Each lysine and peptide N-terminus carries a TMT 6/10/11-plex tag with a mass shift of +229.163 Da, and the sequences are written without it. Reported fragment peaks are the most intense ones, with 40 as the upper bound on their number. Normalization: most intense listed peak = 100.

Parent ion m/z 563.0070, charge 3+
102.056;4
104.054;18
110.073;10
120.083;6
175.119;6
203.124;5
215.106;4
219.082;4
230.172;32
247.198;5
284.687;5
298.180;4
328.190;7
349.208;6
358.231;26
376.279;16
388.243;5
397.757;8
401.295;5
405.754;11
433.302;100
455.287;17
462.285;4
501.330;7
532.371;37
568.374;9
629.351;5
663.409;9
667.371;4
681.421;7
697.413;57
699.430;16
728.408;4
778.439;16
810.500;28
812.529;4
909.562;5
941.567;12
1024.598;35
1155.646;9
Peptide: QPLELVDMVGK
Chance of being right: 0.99
Modifications: only the fixed ones
Calculated mass: 1685.9792 Da
Intensity explained: 76%
Backbone bonds with an ion: 10 of 10
Ions assigned:
- y1, 376.279
- y2, 433.302
- y3, 532.371
- y4, 663.409
- y5, 778.439
- b1, 358.231
- b2, 455.287
- b3, 568.374
- b4, 697.413
- b5, 810.500
- b6, 909.562
- b7, 1024.598
- b8, 1155.646
- int VD, 215.106
- int LVD, 328.190
- int PLELVD, 667.371
- immonium E, 102.056
- immonium M, 104.054
- tag ion, 230.172

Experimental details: The proteins underwent trypsin digestion. MS2 fragmentation method: HCD.